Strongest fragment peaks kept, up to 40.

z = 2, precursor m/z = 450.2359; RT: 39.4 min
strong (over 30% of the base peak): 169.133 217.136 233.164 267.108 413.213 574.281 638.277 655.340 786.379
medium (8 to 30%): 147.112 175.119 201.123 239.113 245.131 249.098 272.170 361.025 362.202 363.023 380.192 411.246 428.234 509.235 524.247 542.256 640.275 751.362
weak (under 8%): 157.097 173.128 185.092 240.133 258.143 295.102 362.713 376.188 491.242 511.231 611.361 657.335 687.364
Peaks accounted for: y1 147.112, y3 413.213, y4 542.256, y5 655.340, y6 786.379, b2 245.131, y2-H2O 258.143, y4-H2O 524.247, a2 217.136, int. LEH 380.192, int. LEHE 509.235, int. MLEH 511.231
Match: LMLEHEK
Probability: 0.99
Not ruled out: none close
Molecular formula: C39H66N10O12S | Intensity explained: 42% | Observed mass: 898.457 Da | Residues whose order the peaks leave open: H5-E6

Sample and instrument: Material from Rattus norvegicus was analysed. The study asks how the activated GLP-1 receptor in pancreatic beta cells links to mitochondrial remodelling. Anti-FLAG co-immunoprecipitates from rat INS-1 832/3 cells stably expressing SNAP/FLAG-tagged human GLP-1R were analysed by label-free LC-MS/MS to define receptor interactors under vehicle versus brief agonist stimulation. Proteins were subjected to digestion with trypsin. The instrument was Q Exactive, and the fragmentation method was HCD.